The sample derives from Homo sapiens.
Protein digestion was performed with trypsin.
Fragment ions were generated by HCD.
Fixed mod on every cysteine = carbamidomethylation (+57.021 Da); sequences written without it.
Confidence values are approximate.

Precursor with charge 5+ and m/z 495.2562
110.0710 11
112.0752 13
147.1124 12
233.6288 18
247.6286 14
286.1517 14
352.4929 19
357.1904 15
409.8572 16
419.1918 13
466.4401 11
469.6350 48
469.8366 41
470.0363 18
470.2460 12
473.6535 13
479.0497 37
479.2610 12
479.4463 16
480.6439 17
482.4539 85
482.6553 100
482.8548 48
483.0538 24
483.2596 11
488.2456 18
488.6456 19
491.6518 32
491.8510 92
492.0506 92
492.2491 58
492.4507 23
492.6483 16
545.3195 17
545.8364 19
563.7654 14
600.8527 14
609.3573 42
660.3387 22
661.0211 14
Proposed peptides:
  REAHEREM[+15.9949]AEQFRLEQIRK (confidence 90%)
Modifications: oxidation on M8
Formula: C103H170N36O33S
Calculated monoisotopic mass: 2471.2452 Da
Precursor mass error: -0.2 ppm
Matched intensity: 67%
Cleavages seen: 8 of 18
Taxon: Homo sapiens
Neutral mass: 2471.245 Da
Annotated peaks: Imm-H 110.0710, y1 147.1124, b4^2 247.6286, b2 286.1517, b8^3 352.4929, b3 357.1904, b10^3 419.1918, parent-64^5 482.4539, parent-64^5 M+1 482.6553, parent-64^5 M+2 482.8548, parent-64^5 M+3 483.0538, parent-18^5 491.6518, parent-17^5 491.8510, parent-17^5 M+1 492.0506, parent-17^5 M+2 492.2491, parent-17^5 M+3 492.4507, y8^2 545.3195, b9^2 563.7654, y9-17^2 600.8527, y9^2 609.3573, y15^3 660.3387